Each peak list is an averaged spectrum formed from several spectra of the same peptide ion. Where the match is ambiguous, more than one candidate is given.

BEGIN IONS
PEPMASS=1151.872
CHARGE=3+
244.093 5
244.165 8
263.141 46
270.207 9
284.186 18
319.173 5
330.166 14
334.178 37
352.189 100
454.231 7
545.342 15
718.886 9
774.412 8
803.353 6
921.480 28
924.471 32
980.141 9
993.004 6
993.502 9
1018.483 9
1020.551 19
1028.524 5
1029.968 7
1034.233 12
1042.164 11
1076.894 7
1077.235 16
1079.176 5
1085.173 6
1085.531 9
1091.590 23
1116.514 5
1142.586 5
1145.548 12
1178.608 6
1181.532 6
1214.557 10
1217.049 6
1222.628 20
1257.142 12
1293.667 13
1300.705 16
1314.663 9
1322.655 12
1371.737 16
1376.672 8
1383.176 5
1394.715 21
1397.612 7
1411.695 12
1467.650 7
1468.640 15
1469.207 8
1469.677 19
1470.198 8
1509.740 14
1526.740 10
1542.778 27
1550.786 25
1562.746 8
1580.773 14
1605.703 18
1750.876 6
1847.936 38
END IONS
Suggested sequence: SLEAN[+0.9840]N[+0.9840]GHDGTWIAHPGLADTAMAVFN[+0.9840]DILGSR
Assignment confidence: 0.90
Could also be: n/a
Modifications: deamidation on N5, deamidation on N6 and deamidation on N27
Chemical formula: C149H225N41O52S
Theoretical neutral mass: 3452.5943 Da
Cleavages seen: 12 of 32
Organism: Escherichia coli
Interpreted peaks:
319.173: y3
330.166: b3
545.342: y5
803.353: b15++
993.502: y19++
1029.968: b20++
1042.164: y30+++
1085.173: y31+++
1178.608: y22++
1181.532: b23++
1217.049: b24++
1397.612: b13
1468.640: b14
1469.677: y28++
1470.198: y28++ isotope
1562.746: y30++
1605.703: b15

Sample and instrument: Sample from Escherichia coli. How were the ions fragmented? By HCD.